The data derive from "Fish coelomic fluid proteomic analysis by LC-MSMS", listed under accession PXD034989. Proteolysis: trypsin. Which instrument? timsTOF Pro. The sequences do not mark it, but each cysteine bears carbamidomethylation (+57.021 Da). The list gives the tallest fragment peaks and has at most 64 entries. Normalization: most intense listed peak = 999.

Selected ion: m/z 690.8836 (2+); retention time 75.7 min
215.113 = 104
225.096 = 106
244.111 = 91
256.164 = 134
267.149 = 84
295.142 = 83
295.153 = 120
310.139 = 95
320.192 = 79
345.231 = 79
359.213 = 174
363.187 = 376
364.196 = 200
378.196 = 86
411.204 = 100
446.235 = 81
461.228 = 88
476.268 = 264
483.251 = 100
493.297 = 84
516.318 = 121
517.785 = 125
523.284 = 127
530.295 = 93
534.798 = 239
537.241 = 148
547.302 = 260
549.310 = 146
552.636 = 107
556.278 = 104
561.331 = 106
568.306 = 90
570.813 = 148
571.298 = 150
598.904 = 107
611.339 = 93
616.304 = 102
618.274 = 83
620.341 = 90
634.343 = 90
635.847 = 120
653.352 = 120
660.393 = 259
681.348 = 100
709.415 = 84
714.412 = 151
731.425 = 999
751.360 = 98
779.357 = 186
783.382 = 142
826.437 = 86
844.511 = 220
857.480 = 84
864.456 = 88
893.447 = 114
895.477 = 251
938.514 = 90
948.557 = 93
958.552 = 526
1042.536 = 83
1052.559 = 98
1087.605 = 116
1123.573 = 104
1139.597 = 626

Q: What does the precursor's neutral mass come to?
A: By the relation M = (m/z − 1.00728) × 2, M is 1379.753 Da.

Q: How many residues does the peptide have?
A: Number of residues: 12.

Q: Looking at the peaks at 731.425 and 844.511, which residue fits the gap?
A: The residue mass of leucine or isoleucine (L/I) is 113.084, which matches the gap of 113.086.

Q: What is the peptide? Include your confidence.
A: FFQNLALALSEK
Probability correct: 90%

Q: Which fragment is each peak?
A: 256.164 int ALA | 267.149 a2 | 295.142 b2 | 363.187 y3 | 476.268 y4 | 534.798 y10-H2O^2 | 537.241 b4 | 547.302 y5 | 660.393 y6 | 731.425 y7 | 844.511 y8 | 958.552 y9

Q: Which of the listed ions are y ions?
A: y3, y4, y5, y6, y7, y8 and y9.

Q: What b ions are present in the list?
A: b2 and b4.

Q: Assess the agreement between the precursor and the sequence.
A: We calculate m/z 690.8797, so the error is +5.6 ppm.

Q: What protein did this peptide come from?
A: Hemoglobin subunit alpha (hba, P02018, Carassius auratus), residues 129 to 140; the same sequence is also encoded elsewhere (other genes: 10).